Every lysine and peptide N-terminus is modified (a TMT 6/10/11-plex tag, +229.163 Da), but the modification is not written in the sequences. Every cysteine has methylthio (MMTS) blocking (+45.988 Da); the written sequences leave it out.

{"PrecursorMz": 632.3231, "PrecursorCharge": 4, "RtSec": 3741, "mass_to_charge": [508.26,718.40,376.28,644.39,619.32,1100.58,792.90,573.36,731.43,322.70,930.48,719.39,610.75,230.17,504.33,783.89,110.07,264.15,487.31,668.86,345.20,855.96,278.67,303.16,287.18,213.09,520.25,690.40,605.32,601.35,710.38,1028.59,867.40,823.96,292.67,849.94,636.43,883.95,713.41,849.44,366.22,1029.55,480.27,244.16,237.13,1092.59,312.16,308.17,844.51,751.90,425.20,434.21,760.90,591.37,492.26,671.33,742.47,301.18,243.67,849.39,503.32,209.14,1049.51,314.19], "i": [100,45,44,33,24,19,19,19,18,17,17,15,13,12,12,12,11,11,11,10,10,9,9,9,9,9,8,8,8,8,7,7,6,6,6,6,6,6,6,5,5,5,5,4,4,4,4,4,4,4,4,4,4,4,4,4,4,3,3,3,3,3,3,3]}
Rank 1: DYPLPDVAHVTM[Oxidation]LSAS[Phospho]QK, 0.99
Mods: oxidation on M12 and phosphorylation on S16; Mass error: -0.4 ppm
Peak labels:
376.28: y1+ +K
504.33: y2+ +Q
671.33: y3+ +S[Phospho]
345.20: b1+ +D
508.26: b2+ +Y
605.32: b3+ +P
718.40: b4+ +L
930.48: b6+ +PD
1029.55: b7+ +V
1100.58: b8+ +A
619.32: b9++ +H
668.86: b10++ +V
792.90: b12++ +TM[Oxidation]
849.44: b13++ +L
487.31: y2-NH3+
244.16: y2-NH3++
573.36: y3-H3PO4+
287.18: y3-H3PO4++
644.39: y4-H3PO4+
322.70: y4-H3PO4++
731.43: y5-H3PO4+
366.22: y5-H3PO4++
844.51: y6-H3PO4+
1092.59: y8-H3PO4+
855.96: y14-H3PO4++
710.38: b11-H2O++
783.89: b12-H2O++
883.95: b14-H2O++
480.27: a2+
690.40: a4+
209.14: internal HV-CO
213.09: internal PD
237.13: internal HV
308.17: internal VAH
312.16: internal PDV
520.25: internal PDVAH
110.07: Imm-H
230.17: whole tag
849.94: b13++ M+1

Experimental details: organism=Mus musculus. The digesting enzyme was trypsin. Acquisition instrument: Orbitrap Fusion Lumos.